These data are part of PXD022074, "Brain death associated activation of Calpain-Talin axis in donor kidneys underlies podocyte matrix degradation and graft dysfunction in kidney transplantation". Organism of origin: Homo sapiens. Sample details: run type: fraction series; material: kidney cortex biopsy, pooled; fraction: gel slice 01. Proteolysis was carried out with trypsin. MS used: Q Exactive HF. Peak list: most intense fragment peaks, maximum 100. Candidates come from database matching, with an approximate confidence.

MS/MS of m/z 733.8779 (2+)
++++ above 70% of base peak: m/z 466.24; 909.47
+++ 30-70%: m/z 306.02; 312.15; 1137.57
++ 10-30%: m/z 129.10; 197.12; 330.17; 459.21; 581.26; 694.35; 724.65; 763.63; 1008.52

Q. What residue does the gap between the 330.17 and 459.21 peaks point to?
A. The difference is 129.04, which corresponds to glutamate (E), residue mass 129.04.

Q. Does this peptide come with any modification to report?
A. Yes, report deamidation on N9.

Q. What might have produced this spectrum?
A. DTIEVSKLN[Deamidated]GAYR (prob. 0.98)

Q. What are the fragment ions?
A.
mz,ion
466.24,y4
581.26,y5
694.35,y6
909.47,y8
1137.57,y10
330.17,b3
459.21,b4
312.15,b3-H2O

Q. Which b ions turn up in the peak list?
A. b3 and b4.

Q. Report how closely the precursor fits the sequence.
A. The computed m/z is 733.8779; the error is therefore 0.0 ppm.

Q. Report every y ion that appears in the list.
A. y4, y5, y6, y8 and y10.

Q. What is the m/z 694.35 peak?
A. Ion y6 is the peak at m/z 694.35: the last 6 residues (LNGAYR), charge 1+.